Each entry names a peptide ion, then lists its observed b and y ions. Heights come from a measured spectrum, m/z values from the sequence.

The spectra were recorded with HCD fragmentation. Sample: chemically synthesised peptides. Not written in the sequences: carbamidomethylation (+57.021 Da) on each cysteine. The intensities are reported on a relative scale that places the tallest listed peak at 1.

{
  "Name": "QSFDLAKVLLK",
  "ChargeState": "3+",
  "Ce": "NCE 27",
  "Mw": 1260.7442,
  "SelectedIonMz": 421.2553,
  "peaks": [[147.113,0.38,"y1+"],[216.098,0.03,"b2+"],[260.197,0.17,"y2+"],[300.726,0.11,"y5++"],[336.244,0.22,"y6++"],[373.281,0.21,"y3+"],[392.786,0.58,"y7++"],[450.300,1.00,"y8++"],[472.349,0.28,"y4+"],[523.834,0.66,"y9++"],[567.350,0.48,"y10++"],[600.444,0.23,"y5+"],[671.481,0.36,"y6+"],[784.565,0.10,"y7+"],[899.592,0.11,"y8+"]]
}

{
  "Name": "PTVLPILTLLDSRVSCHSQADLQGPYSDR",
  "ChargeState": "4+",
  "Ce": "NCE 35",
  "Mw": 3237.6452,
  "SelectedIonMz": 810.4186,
  "peaks": [[175.119,0.56,"y1+"],[199.108,0.76,"b2+"],[298.176,1.00,"b3+"],[377.178,0.07,"y3+"],[411.260,0.27,"b4+"],[637.294,0.15,"y5+"],[694.315,0.42,"y6+"],[806.433,0.07,"b22+++"],[822.374,0.16,"y7+"],[873.426,0.11,"y23+++"],[935.458,0.28,"y8+"],[943.471,0.34,"y25+++"],[1031.972,0.19,"y18++"],[1050.485,0.20,"y9+"],[1089.485,0.14,"y19++"],[1121.522,0.17,"y10+"],[1146.027,0.13,"y20++"],[1202.569,0.14,"y21++"],[1249.581,0.09,"y11+"],[1253.093,0.26,"y22++"],[1309.635,0.23,"y23++"],[1336.613,0.12,"y12+"],[1414.703,0.10,"y25++"]]
}

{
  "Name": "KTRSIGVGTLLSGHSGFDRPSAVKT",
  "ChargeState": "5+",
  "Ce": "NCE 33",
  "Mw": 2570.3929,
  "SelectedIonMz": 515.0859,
  "peaks": [[120.066,1.00,"y1+"],[215.134,0.11,"b6+++"],[230.150,0.08,"b2+"],[248.157,0.39,"b7+++"],[248.160,0.39,"y2+"],[322.198,0.12,"b6++"],[371.732,0.24,"b7++"],[386.251,0.07,"b3+"],[400.243,0.22,"b8++"],[434.558,0.12,"y12+++"],[450.767,0.34,"b9++"],[453.565,0.13,"y13+++"],[469.940,0.12,"b14+++"],[482.576,0.35,"y14+++"],[507.309,0.55,"b10++"],[520.271,0.38,"y15+++"],[539.288,0.12,"y10++"],[582.804,0.31,"y11++"],[602.351,0.14,"y6+"],[605.323,0.18,"b18+++"],[610.655,0.11,"y18+++"],[643.389,0.30,"b6+"],[679.844,0.31,"y13++"],[723.360,0.77,"y14++"],[729.390,0.12,"y22+++"],[742.398,0.26,"b22+++"],[775.421,0.25,"b23+++"],[779.902,0.30,"y15++"],[799.478,0.12,"b8+"],[900.526,0.10,"b9+"],[1013.610,0.10,"b10+"],[1164.601,0.17,"y11+"]]
}

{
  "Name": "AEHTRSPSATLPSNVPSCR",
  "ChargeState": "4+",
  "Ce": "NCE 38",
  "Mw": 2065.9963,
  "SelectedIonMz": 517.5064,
  "peaks": [[175.119,0.12,"y1+"],[199.103,0.01,"b5+++"],[260.121,0.16,"y4++"],[335.150,0.02,"y2+"],[338.146,0.04,"b3+"],[422.182,0.17,"y3+"],[433.709,0.04,"b8++"],[469.228,0.10,"b9++"],[519.234,1.00,"y4+"],[519.752,0.29,"b10++"],[576.294,0.09,"b11++"],[577.293,0.01,"y16+++"],[595.295,0.02,"b5+"],[618.303,0.04,"y5+"],[624.820,0.02,"b12++"],[682.327,0.02,"b6+"],[732.346,0.03,"y6+"],[865.436,0.02,"y16++"],[866.411,0.02,"b8+"],[937.449,0.06,"b9+"],[1038.496,0.13,"b10+"],[1151.580,0.23,"b11+"]]
}